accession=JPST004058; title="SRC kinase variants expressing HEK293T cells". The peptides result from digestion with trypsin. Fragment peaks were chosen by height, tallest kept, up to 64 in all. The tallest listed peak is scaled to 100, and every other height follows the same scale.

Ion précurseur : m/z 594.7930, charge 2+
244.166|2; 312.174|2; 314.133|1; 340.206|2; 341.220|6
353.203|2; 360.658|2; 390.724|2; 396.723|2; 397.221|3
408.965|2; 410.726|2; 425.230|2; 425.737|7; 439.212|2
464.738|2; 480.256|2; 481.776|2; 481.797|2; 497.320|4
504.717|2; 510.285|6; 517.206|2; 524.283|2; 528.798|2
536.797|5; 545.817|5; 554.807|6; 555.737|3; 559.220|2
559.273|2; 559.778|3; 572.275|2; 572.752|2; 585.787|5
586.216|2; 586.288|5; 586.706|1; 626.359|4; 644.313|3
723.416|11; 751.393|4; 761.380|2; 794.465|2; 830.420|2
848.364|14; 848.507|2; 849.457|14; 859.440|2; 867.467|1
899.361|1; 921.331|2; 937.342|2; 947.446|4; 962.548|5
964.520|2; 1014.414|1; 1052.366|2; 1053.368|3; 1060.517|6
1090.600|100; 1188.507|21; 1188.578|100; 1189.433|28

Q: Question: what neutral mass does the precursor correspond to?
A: The value is 1187.571 Da, the product of (m/z − 1.00728) and 2.

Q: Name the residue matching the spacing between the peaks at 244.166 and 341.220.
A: The peaks are 97.054 apart, matching proline (P) with residue mass 97.053.

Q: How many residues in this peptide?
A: 11 residues long.

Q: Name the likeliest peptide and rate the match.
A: AGLGS[+79.9663]PERPPK - confident, 99%

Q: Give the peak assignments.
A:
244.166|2 y2; 312.174|2 ?; 314.133|1 ?; 340.206|2 ?; 341.220|6 y3
353.203|2 y6-H2O 2+; 360.658|2 ?; 390.724|2 ?; 396.723|2 y7-H3PO4 2+; 397.221|3 ?
408.965|2 ?; 410.726|2 ?; 425.230|2 y8-H3PO4 2+; 425.737|7 ?; 439.212|2 ?
464.738|2 ?; 480.256|2 int. PERP; 481.776|2 y9-H3PO4 2+; 481.797|2 ?; 497.320|4 y4
504.717|2 ?; 510.285|6 y10-H3PO4 2+; 517.206|2 ?; 524.283|2 ?; 528.798|2 ?
536.797|5 ?; 545.817|5 ?; 554.807|6 ?; 555.737|3 ?; 559.220|2 ?
559.273|2 y10 2+; 559.778|3 y10 2+ M+1; 572.275|2 ?; 572.752|2 ?; 585.787|5 p-H2O 2+
586.216|2 ?; 586.288|5 p-NH3 2+; 586.706|1 ?; 626.359|4 y5; 644.313|3 ?
723.416|11 y6; 751.393|4 ?; 761.380|2 ?; 794.465|2 ?; 830.420|2 ?
848.364|14 b8; 848.507|2 ?; 849.457|14 y8-H3PO4; 859.440|2 ?; 867.467|1 ?
899.361|1 ?; 921.331|2 ?; 937.342|2 ?; 947.446|4 y8; 962.548|5 y9-H3PO4
964.520|2 ?; 1014.414|1 ?; 1052.366|2 ?; 1053.368|3 ?; 1060.517|6 y9
1090.600|100 ?; 1188.507|21 ?; 1188.578|100 p; 1189.433|28 ?

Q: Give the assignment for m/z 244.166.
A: Ion: y2. m/z: 244.166. Corresponds to the last 2 residues (PK), charge 1+.

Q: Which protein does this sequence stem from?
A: Coiled-coil domain-containing protein 86 (CCDC86, Q9H6F5), residues 54 to 64.

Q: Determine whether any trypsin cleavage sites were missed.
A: Missed cleavages: none.